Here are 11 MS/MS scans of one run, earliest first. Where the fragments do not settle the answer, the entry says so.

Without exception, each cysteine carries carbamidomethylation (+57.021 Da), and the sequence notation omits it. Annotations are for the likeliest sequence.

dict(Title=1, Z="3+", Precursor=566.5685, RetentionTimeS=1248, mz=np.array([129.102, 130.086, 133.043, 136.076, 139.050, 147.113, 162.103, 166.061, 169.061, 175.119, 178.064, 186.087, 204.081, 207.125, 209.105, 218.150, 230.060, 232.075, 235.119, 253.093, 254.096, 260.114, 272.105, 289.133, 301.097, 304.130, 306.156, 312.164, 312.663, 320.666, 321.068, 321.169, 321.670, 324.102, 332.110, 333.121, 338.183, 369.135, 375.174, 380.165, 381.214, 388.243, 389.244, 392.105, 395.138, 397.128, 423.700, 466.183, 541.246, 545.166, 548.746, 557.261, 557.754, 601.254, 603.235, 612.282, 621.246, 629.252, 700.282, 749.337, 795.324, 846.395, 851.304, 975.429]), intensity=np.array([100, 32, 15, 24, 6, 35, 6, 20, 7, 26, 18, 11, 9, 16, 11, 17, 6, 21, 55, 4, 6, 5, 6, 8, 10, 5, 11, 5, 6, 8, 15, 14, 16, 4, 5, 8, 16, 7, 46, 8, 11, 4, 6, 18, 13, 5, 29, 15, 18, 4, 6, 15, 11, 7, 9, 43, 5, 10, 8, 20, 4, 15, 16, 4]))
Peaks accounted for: [(147.113, "y1 +K"), (218.150, "y2 +A"), (381.214, "y3 +Y"), (541.246, "y4 +C"), (612.282, "y5 +A"), (749.337, "y6 +H"), (375.174, "y6++"), (846.395, "y7 +P"), (423.700, "y7++"), (289.133, "b2 +KC"), (621.246, "b5 +CAT"), (851.304, "b7 +DD"), (129.102, "y1-H2O"), (130.086, "y1-NH3"), (272.105, "b2-NH3"), (603.235, "b5-H2O"), (306.156, "int PHA"), (332.110, "int TDD"), (333.121, "int CAT"), (369.135, "int HAC"), (392.105, "int CCA"), (395.138, "int ACY"), (629.252, "int PHACY"), (133.043, "imm C(cam)"), (136.076, "imm Y")]
Candidate: KCCATDDPHACYAK with an M+1 precursor
Match confidence: 99%
Not ruled out: n/a
Modified residues: only the fixed ones
Bonds covered: 9 of 13
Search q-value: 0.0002

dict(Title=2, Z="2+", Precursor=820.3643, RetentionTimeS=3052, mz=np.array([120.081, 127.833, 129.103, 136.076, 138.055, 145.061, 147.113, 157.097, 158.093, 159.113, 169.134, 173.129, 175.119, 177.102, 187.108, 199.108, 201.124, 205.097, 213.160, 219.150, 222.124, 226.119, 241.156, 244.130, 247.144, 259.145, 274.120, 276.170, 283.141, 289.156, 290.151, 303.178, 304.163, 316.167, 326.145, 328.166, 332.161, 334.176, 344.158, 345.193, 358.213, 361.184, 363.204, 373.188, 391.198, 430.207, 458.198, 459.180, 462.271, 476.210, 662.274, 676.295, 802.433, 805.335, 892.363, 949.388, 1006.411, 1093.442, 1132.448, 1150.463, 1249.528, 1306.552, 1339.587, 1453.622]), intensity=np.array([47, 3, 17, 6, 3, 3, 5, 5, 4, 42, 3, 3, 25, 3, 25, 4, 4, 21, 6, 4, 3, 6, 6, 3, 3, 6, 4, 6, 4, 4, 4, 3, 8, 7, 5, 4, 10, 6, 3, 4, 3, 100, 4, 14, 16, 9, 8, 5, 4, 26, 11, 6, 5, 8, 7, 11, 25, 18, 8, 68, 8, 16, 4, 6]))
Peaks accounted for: [(175.119, "y1 +R"), (304.163, "y2 +E"), (361.184, "y3 +G"), (476.210, "y4 +D"), (662.274, "y6 +GE"), (805.335, "y7 +E[Methyl]"), (892.363, "y8 +S"), (949.388, "y9 +G"), (1006.411, "y10 +G"), (1093.442, "y11 +S"), (1150.463, "y12 +G"), (1249.528, "y13 +V"), (1306.552, "y14 +G"), (1453.622, "y15 +F"), (187.108, "b2 +SV"), (334.176, "b3 +F"), (391.198, "b4 +G"), (158.093, "y1-NH3"), (344.158, "y3-NH3"), (458.198, "y4-H2O"), (459.180, "y4-NH3"), (1132.448, "y12-H2O"), (316.167, "b3-H2O"), (373.188, "b4-H2O"), (159.113, "a2"), (363.204, "a4"), (129.103, "int GV-CO"), (145.061, "int GS"), (157.097, "int GV"), (177.102, "int FG-CO"), (205.097, "int FG"), (219.150, "int VF-CO"), (226.119, "int VGS-H2O"), (244.130, "int VGS"), (247.144, "int VF"), (120.081, "imm F")]
Candidate: SVFGVGSGGSE[Methyl]GEDGER
Match confidence: 55%
Not ruled out: SVFGVGSGGSEGE[Methyl]DGER (30%)

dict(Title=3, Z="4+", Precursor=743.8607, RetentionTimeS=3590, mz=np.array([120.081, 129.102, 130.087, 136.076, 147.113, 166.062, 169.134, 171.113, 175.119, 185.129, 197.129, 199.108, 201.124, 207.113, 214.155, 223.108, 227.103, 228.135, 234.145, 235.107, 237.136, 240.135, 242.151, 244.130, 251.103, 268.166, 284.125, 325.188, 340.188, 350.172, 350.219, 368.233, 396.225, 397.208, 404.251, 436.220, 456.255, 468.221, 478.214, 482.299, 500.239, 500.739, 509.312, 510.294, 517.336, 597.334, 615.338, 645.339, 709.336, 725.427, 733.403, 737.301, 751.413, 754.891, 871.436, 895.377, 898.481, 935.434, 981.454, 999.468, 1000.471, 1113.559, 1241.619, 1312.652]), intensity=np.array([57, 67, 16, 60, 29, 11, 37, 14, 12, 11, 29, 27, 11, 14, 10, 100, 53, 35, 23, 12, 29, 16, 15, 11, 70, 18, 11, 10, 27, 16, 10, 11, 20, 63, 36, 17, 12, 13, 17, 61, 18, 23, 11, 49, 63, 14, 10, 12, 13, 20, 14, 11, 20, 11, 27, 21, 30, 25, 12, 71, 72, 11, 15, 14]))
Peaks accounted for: [(147.113, "y1 +K"), (478.214, "y4 +CGN"), (895.377, "y15++"), (237.136, "b2 +VH"), (350.219, "b3 +L"), (751.413, "b8"), (898.481, "b9 +F"), (129.102, "y1-H2O"), (130.087, "y1-NH3"), (244.130, "y2-NH3"), (733.403, "b8-H2O"), (120.081, "imm F")]
Candidate: VHLGVSSAFLAVPTEKN[Deamidated]EESHCVCGNK with an M+2 precursor
Match confidence: 85%
Not ruled out: n/a
Modified residues: deamidation on N17
Bonds covered: 7 of 26

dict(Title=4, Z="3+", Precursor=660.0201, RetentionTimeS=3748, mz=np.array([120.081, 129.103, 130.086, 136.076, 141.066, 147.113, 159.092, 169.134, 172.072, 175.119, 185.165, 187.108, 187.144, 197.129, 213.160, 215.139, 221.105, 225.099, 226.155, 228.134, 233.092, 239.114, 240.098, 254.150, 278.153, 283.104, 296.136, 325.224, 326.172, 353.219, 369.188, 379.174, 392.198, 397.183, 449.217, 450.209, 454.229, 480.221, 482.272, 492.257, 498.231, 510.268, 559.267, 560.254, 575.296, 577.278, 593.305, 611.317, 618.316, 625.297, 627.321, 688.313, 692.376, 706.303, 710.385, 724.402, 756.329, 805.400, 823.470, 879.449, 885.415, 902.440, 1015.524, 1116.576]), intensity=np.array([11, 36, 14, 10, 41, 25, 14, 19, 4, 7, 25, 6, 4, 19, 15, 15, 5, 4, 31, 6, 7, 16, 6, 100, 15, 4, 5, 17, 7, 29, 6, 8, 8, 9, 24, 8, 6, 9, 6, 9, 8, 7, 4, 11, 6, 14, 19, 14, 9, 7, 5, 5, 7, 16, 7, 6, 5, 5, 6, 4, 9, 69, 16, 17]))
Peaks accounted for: [(147.113, "y1 +K"), (278.153, "y2 +M"), (392.198, "y3 +N"), (449.217, "y4 +G"), (577.278, "y5 +Q"), (902.440, "y8 +PVE"), (1015.524, "y9 +L"), (1116.576, "y10 +T"), (627.321, "y11++ +H"), (141.066, "b2 +[Delta:H(2)C(2)]-GG"), (254.150, "b3 +I"), (353.219, "b4 +V"), (482.272, "b10++"), (129.103, "y1-H2O"), (130.086, "y1-NH3"), (560.254, "y5-NH3"), (688.313, "y6-H2O"), (885.415, "y8-NH3"), (618.316, "y11-H2O++"), (226.155, "a3"), (325.224, "a4"), (169.134, "int PV-CO"), (172.072, "int GN"), (185.165, "int IV-CO"), (187.144, "int LT-CO"), (197.129, "int PV"), (213.160, "int IV"), (215.139, "int LT"), (221.105, "int TH-H2O"), (239.114, "int TH"), (296.136, "int GTH"), (326.172, "int PVE"), (397.183, "int TGTH"), (454.229, "int PVEQ"), (625.297, "int PVEQGN")]
Candidate: [Delta:H(2)C(2)]-GGIVLTGTHTLPVEQGNMK
Match confidence: 90%
Not ruled out: n/a
Modified residues: an acetaldehyde adduct on the N-terminus
Bonds covered: 12 of 18
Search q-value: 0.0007

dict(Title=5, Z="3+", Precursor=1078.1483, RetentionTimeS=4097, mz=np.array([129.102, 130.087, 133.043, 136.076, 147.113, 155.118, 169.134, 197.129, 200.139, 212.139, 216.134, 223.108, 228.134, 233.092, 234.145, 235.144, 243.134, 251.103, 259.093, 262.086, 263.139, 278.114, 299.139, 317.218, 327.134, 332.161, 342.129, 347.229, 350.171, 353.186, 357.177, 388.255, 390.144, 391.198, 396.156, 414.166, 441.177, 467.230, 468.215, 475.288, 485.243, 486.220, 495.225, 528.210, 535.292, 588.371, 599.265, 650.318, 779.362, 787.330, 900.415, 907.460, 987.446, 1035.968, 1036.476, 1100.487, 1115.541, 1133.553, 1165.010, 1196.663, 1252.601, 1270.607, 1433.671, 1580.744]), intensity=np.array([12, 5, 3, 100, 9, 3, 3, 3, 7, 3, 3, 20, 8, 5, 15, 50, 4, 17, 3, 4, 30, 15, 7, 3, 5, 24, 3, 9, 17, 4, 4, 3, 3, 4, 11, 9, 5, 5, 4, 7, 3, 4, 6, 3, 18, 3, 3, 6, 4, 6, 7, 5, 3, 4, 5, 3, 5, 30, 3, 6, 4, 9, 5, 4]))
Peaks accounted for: [(147.113, "y1 +K"), (234.145, "y2 +S"), (347.229, "y3 +L"), (535.292, "y5 +GM"), (650.318, "y6 +D"), (779.362, "y7 +E"), (907.460, "y8 +K"), (1133.553, "y10 +PE"), (1270.607, "y11 +H"), (1433.671, "y12 +Y"), (1580.744, "y13 +F"), (1035.968, "y17++"), (1100.487, "y18++ +E"), (1165.010, "y19++ +E"), (263.139, "b2 +VY"), (350.171, "b3 +S"), (129.102, "y1-H2O"), (130.087, "y1-NH3"), (216.134, "y2-H2O"), (1115.541, "y10-H2O"), (1252.601, "y11-H2O"), (332.161, "b3-H2O"), (495.225, "b4-H2O"), (235.144, "a2"), (200.139, "int NL-CO"), (223.108, "int YS-CO"), (228.134, "int NL"), (233.092, "int YS-H2O"), (243.134, "int LE"), (251.103, "int YS"), (259.093, "int EE"), (262.086, "int TC"), (278.114, "int YN"), (299.139, "int YY-CO"), (327.134, "int YY"), (357.177, "int NLE"), (390.144, "int CTQ"), (391.198, "int YNL"), (396.156, "int YSY-H2O"), (414.166, "int YSY"), (441.177, "int YYN"), (486.220, "int NLEE"), (528.210, "int SYYN"), (599.265, "int PEKED"), (133.043, "imm C(cam)"), (136.076, "imm Y"), (1036.476, "y17++ isotope")]
Candidate: VYSYYNLEETCTQFYHPEKEDGMLSK with an M+1 precursor
Match confidence: 90%
Not ruled out: VYSYYN[Deamidated]LEETCTQFYHPEKEDGMLSK (5%)
Modified residues: only the fixed ones
Bonds covered: 16 of 25
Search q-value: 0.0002

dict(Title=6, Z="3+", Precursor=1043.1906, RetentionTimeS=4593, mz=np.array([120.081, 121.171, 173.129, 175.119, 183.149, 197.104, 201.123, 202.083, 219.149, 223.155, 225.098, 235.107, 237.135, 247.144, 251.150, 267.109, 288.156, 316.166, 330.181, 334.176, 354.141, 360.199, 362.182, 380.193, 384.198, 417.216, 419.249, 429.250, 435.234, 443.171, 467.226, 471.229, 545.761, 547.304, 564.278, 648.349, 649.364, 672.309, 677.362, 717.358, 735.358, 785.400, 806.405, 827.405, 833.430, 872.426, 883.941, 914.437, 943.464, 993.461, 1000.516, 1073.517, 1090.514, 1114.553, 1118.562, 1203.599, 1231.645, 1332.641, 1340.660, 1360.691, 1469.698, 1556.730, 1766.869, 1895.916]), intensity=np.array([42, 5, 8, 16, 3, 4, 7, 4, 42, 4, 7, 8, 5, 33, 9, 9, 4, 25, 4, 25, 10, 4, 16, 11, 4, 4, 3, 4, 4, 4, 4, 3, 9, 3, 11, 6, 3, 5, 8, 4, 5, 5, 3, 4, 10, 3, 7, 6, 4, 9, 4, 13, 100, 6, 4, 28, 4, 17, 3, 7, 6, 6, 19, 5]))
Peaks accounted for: [(175.119, "y1 +R"), (547.304, "y4 +QMI"), (648.349, "y5 +T"), (833.430, "y7 +GQ"), (417.216, "y7++"), (993.461, "y8 +C"), (1090.514, "y9 +P"), (545.761, "y9++"), (1203.599, "y10 +L"), (1332.641, "y11 +E"), (1469.698, "y12 +H"), (1556.730, "y13 +S"), (1766.869, "y15 +PL"), (883.941, "y15++"), (1895.916, "y16 +E"), (1340.660, "y23++"), (247.144, "b2 +VF"), (334.176, "b3 +S"), (1118.562, "b10"), (1231.645, "b11 +L"), (1360.691, "b12 +E"), (380.193, "y6-NH3++"), (1114.553, "y19-NH3++"), (316.166, "b3-H2O"), (429.250, "b4-H2O"), (717.358, "b7-H2O"), (219.149, "a2"), (173.129, "int SL-CO"), (197.104, "int SH-CO"), (201.123, "int SL"), (202.083, "int SN"), (223.155, "int HL-CO"), (225.098, "int SH"), (235.107, "int FS"), (237.135, "int VH"), (251.150, "int HL"), (267.109, "int HE"), (288.156, "int SLS"), (354.141, "int SHE"), (435.234, "int PLSH"), (443.171, "int PCGQ"), (467.226, "int LSHE"), (564.278, "int PLSHE"), (677.362, "int PLSHEL"), (120.081, "imm F")]
Candidate: VFSLSNSFVHLEPLSHELPCGQTQMIR with an M+1 precursor
Match confidence: 99%
Not ruled out: n/a
Modified residues: only the fixed ones
Bonds covered: 16 of 26
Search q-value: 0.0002

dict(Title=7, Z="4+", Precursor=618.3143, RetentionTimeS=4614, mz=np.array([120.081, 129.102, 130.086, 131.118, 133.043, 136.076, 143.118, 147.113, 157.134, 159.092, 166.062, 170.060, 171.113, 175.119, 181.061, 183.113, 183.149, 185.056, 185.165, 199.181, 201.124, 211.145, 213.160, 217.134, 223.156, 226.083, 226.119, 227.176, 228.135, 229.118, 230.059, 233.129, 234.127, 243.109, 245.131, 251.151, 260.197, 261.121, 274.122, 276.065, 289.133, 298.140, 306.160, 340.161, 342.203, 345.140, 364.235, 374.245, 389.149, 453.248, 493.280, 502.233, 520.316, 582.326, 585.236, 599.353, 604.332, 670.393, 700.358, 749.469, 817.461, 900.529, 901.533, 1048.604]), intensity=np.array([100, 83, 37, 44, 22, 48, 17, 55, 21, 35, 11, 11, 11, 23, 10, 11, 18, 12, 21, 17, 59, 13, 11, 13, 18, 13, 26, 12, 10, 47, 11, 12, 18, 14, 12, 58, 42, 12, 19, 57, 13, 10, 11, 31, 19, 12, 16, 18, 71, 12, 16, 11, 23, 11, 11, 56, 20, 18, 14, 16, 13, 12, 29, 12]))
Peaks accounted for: [(147.113, "y1 +K"), (260.197, "y2 +L"), (374.245, "y3 +N"), (599.353, "y5 +PQ"), (670.393, "y6 +A"), (817.461, "y7 +F"), (274.122, "b2 +LC"), (389.149, "b3 +D"), (502.233, "b4 +L"), (129.102, "y1-H2O"), (130.086, "y1-NH3"), (582.326, "y5-NH3"), (340.161, "int PQN"), (342.203, "int DLL"), (453.248, "int PQNL"), (120.081, "imm F"), (133.043, "imm C(cam)")]
Candidate: LCDLLVANN[Deamidated]HFAHFFAPQNLK
Match confidence: 45%
Not ruled out: LCDLLVAN[Deamidated]NHFAHFFAPQNLK (45%)

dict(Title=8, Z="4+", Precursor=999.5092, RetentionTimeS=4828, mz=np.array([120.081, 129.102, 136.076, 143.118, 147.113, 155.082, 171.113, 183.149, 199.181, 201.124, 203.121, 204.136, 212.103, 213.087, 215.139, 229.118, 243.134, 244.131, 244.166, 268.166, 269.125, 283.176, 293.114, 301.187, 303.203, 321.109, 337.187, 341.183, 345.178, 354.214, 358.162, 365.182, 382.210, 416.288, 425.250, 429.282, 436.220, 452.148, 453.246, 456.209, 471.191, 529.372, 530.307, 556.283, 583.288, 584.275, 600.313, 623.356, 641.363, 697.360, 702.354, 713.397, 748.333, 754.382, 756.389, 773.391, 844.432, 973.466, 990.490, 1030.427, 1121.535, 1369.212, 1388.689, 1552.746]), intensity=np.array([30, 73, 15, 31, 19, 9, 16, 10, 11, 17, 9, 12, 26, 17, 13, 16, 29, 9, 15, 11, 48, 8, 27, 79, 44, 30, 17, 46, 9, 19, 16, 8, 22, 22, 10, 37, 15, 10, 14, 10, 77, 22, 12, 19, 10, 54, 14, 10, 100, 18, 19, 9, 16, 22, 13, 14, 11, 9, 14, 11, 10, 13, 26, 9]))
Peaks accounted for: [(147.113, "y1 +K"), (204.136, "y2 +G"), (301.187, "y3 +P"), (429.282, "y4 +K"), (641.363, "y6 +PD"), (756.389, "y7 +D"), (990.490, "y9 +SF"), (1121.535, "y10 +M"), (1388.689, "y13 +PGI"), (171.113, "b2 +GI"), (1030.427, "b10"), (129.102, "y1-H2O"), (283.176, "y3-H2O"), (623.356, "y6-H2O"), (973.466, "y9-NH3"), (143.118, "a2"), (268.166, "int PGI"), (341.183, "int LP[Oxidation]N"), (358.162, "int EDL"), (456.209, "int DPDK"), (120.081, "imm F"), (136.076, "imm Y")]
Candidate: GIDNGSEDLEILP[Oxidation]NGLAFISAGLKYPGIMSFDPDKPGK with an M+3 precursor
Match confidence: 40%
Not ruled out: GIDNGSEDLEILPNGLAFISAGLKYP[Oxidation]GIMSFDPDKPGK with an M+3 precursor (20%); GIDNGSEDLEILPNGLAFISAGLKYPGIM[Oxidation]SFDPDKPGK with an M+3 precursor (15%); GIDNGSEDLEILPN[Deamidated]GLAFISAGLKYPGIM[Oxidation]SFDPDKPGK with an M+2 precursor (10%)

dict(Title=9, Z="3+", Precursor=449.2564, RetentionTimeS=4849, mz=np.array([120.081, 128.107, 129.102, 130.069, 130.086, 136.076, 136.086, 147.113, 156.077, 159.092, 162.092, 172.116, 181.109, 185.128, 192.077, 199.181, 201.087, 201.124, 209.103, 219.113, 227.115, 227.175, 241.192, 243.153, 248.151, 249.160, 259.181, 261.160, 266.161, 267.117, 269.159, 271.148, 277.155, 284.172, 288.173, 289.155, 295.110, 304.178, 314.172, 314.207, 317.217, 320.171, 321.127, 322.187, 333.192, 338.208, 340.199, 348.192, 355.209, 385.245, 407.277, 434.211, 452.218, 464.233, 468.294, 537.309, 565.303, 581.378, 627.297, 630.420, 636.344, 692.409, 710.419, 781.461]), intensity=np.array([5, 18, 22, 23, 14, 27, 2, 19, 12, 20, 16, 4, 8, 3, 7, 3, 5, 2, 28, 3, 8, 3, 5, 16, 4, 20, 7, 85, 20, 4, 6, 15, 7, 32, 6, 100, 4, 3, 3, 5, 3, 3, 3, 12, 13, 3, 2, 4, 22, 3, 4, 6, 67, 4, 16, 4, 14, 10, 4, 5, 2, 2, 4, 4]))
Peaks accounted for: [(147.113, "y1 +K"), (284.172, "y2 +H"), (355.209, "y3 +A"), (468.294, "y4 +L"), (581.378, "y5 +L"), (710.419, "y6 +E"), (781.461, "y7 +A"), (289.155, "b2 +[Delta:H(2)C(2)]-YV"), (452.218, "b3 +Y"), (565.303, "b4 +I"), (636.344, "b5 +A"), (129.102, "y1-H2O"), (130.086, "y1-NH3"), (266.161, "y2-H2O"), (692.409, "y6-H2O"), (271.148, "b2-H2O"), (434.211, "b3-H2O"), (162.092, "a1"), (261.160, "a2"), (537.309, "a4"), (181.109, "int AH-CO"), (185.128, "int IA"), (199.181, "int LL-CO"), (201.087, "int AE"), (209.103, "int AH"), (227.175, "int LL"), (249.160, "int YI-CO"), (277.155, "int YI"), (314.172, "int IAE"), (322.187, "int LAH"), (348.192, "int YIA"), (136.076, "imm Y")]
Candidate: [Delta:H(2)C(2)]-YVYIAELLAHK
Match confidence: 90%
Not ruled out: n/a
Modified residues: an acetaldehyde adduct on the N-terminus
Bonds covered: 9 of 10
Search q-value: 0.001

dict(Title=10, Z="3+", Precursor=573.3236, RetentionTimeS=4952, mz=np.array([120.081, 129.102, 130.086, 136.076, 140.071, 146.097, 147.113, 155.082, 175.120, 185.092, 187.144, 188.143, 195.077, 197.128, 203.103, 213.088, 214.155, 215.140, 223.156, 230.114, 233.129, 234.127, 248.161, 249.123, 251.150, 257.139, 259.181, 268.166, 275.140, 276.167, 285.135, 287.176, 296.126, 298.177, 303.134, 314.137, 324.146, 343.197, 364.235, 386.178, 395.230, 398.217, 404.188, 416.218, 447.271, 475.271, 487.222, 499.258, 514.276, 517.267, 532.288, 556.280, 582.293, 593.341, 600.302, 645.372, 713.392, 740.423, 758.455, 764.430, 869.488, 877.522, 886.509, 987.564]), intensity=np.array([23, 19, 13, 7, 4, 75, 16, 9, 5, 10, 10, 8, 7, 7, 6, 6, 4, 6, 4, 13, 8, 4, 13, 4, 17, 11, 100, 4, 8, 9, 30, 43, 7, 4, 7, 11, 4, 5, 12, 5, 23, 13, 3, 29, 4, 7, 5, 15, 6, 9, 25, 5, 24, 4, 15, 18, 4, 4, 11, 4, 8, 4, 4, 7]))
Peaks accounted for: [(147.113, "y1 +K"), (248.161, "y2 +T"), (395.230, "y3 +F"), (532.288, "y4 +H"), (645.372, "y5 +L"), (758.455, "y6 +I"), (886.509, "y7 +Q"), (987.564, "y8 +T"), (287.176, "b2 +[Delta:H(2)C(2)]-LF"), (416.218, "b3 +E"), (517.267, "b4 +T"), (129.102, "y1-H2O"), (130.086, "y1-NH3"), (514.276, "y4-H2O"), (869.488, "y7-NH3"), (499.258, "b4-H2O"), (600.302, "b5-H2O"), (713.392, "b6-H2O"), (259.181, "a2"), (185.092, "int TT-H2O"), (187.144, "int TL-CO"), (197.128, "int TL-H2O"), (203.103, "int TT"), (215.140, "int TL"), (223.156, "int LH-CO"), (230.114, "int TQ"), (249.123, "int FT"), (251.150, "int LH"), (257.139, "int HF-CO"), (285.135, "int HF"), (343.197, "int LTQ"), (364.235, "int ILH"), (398.217, "int LHF"), (120.081, "imm F")]
Candidate: [Delta:H(2)C(2)]-LFETTLTQILHFTK
Match confidence: 90%
Not ruled out: n/a
Modified residues: an acetaldehyde adduct on the N-terminus
Bonds covered: 11 of 13
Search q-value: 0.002

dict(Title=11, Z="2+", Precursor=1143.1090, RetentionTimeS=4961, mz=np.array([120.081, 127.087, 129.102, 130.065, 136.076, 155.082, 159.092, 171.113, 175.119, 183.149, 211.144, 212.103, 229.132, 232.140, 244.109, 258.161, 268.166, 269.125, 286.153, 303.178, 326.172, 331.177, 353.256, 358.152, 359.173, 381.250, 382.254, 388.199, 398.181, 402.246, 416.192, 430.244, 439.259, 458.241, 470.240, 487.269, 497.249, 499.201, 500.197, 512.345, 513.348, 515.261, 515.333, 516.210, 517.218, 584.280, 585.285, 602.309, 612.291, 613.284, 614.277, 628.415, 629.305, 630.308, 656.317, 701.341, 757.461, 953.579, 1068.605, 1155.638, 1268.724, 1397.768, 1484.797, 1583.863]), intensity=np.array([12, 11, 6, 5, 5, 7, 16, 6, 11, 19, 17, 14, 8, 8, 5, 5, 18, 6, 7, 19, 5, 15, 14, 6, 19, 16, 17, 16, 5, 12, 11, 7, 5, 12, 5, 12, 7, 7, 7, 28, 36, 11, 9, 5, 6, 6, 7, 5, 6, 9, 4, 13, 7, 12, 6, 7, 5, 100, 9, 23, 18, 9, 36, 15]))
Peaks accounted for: [(175.119, "y1 +R"), (232.140, "y2 +G"), (303.178, "y3 +A"), (402.246, "y4 +V"), (515.333, "y5 +L"), (628.415, "y6 +L"), (757.461, "y7 +E"), (953.579, "y9 +PV"), (1068.605, "y10 +D"), (1155.638, "y11 +S"), (1268.724, "y12 +L"), (1397.768, "y13 +E"), (1484.797, "y14 +S"), (1583.863, "y15 +V"), (286.153, "b2 +VW"), (497.249, "b5 +GPG"), (701.341, "b7 +GF"), (258.161, "a2"), (127.087, "int GP-CO"), (155.082, "int GP"), (171.113, "int VA"), (212.103, "int GPG"), (244.109, "int WG"), (269.125, "int GPGG"), (326.172, "int PVE"), (359.173, "int PGGF"), (398.181, "int WGPG"), (439.259, "int PVEL"), (458.241, "int PGGFV"), (120.081, "imm F"), (159.092, "imm W")]
Candidate: VWGPGGFVSELSDPVELLVAGR with an M+1 precursor
Match confidence: 99%
Not ruled out: n/a
Modified residues: none
Bonds covered: 16 of 21
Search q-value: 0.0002

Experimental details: Proteins were subjected to digestion with trypsin. Precursors were fragmented using HCD; instrument: Q Exactive.